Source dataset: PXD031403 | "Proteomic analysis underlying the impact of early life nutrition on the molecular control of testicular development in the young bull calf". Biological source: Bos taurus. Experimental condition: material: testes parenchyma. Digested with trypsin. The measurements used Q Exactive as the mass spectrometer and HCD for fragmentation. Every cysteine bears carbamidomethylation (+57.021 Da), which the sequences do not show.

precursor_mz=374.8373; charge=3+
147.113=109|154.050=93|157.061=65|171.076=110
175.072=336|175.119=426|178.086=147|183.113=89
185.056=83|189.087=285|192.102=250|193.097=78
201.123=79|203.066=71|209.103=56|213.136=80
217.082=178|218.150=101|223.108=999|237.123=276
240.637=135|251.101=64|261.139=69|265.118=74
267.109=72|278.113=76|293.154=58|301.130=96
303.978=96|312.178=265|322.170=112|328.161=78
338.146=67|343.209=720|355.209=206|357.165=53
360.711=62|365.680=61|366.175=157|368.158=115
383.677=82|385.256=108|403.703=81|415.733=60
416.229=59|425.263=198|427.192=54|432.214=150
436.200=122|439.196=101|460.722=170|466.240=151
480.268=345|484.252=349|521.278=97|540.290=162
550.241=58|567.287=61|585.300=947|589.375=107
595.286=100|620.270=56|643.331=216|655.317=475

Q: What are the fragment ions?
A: 343.209 = y3+; 175.119 = y1+; 480.268 = y4+; 175.072 = a2+; 643.331 = y5+; 460.722 = y8++; 432.214 = y7++; 240.637 = y4++; 322.170 = y5++; 185.056 = b2-H2O+; 403.703 = y6++; 278.113 = int(GGY); 203.066 = b2+

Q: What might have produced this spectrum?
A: DSGGYYHPAR 99%

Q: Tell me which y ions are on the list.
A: y1, y3, y4, y5, y6, y7 and y8.